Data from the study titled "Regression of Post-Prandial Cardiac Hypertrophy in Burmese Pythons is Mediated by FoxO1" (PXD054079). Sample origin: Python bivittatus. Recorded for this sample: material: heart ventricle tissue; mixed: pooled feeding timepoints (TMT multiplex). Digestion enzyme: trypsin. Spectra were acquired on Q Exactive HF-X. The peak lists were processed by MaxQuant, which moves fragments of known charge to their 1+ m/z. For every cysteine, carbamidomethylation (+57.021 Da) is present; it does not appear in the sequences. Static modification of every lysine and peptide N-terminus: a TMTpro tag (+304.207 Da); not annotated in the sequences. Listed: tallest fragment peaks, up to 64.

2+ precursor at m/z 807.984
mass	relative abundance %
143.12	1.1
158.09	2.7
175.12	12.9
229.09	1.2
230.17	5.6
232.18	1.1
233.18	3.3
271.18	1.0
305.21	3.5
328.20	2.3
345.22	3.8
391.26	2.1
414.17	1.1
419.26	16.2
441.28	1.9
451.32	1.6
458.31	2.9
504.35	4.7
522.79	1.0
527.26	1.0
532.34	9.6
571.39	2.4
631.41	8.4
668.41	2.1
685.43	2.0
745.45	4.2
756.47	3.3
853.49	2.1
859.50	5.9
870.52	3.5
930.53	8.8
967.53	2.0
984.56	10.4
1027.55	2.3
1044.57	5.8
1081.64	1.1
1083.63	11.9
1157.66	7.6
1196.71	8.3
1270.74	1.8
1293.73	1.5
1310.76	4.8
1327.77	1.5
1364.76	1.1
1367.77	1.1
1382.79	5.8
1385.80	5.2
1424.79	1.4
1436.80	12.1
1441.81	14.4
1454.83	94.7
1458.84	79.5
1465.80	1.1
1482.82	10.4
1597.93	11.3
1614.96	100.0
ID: NIVNNANLIGIR
Estimated confidence: high
Other contenders: none in contention
Modifications: only the fixed ones; Monoisotopic mass: 1613.9538 Da; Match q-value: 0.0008; Protein: Medium-chain acyl-CoA ligase ACSF2, mitochondrial (LOC103057323, A0A9F2RDH4); Residues: 230-241; Species: Python bivittatus; Observed mass: 1613.953 Da; Termini: one end was not made by the enzyme
Marked peaks: 1614.96 = prec, 419.26 = b1, 175.12 = y1, 1083.63 = y10, 984.56 = y9, 532.34 = b2, 930.53 = b6, 631.41 = b3, 1196.71 = y11, 1157.66 = b8, 859.50 = b5, 1044.57 = b7, 504.35 = a2, 745.45 = b4, 345.22 = y3, 870.52 = y8, 305.21 = whole tag, 756.47 = y7, 458.31 = y4, 158.09 = y1-NH3, 571.39 = y5, 1027.55 = b7-NH3, 328.20 = y3-NH3, 668.41 = y6-NH3, 391.26 = a1, 853.49 = y8-NH3, 685.43 = y6, 967.53 = y9-NH3, 441.28 = y4-NH3, 1270.74 = b9, 1327.77 = b10, 414.17 = internal-NNAN, 271.18 = y2-NH3